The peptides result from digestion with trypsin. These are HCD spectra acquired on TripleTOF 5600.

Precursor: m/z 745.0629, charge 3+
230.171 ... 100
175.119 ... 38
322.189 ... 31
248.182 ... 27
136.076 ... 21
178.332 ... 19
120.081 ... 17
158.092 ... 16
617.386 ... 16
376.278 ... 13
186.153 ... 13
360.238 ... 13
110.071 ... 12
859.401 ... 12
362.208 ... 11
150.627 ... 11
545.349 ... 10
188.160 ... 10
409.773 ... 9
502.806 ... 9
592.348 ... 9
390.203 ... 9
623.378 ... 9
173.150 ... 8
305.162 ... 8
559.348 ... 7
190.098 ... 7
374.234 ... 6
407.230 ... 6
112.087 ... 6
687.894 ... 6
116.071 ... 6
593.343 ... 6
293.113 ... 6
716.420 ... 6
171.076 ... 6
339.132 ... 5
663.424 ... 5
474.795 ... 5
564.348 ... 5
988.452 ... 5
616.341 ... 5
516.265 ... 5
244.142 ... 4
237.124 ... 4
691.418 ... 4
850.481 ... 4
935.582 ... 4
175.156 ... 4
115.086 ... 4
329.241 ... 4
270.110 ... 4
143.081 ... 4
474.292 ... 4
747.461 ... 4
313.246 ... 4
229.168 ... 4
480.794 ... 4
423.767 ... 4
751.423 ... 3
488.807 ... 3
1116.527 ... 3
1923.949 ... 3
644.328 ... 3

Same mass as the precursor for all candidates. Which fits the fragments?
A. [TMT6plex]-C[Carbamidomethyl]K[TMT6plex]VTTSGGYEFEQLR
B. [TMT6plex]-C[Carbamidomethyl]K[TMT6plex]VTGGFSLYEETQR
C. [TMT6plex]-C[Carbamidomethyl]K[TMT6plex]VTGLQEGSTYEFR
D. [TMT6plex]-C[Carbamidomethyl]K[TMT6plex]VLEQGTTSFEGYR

Best fit: C

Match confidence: almost certain
Peak identities: R-NH3 immonium (112.087); F immonium (120.081); Y immonium (136.076); y1-NH3 (158.092); y1 (175.119); whole tag (230.171); y2-NH3 (305.162); y2 (322.189); a1 (362.208); b2²⁺ (374.234); b1 (390.203); b3²⁺ (423.767); b4²⁺ (474.292); b5²⁺ (502.806); b6²⁺ (559.348); b7²⁺ (623.378); b8²⁺ (687.894); b2 (747.461); b10-NH3²⁺ (751.423); y7 (859.401); y8 (988.452)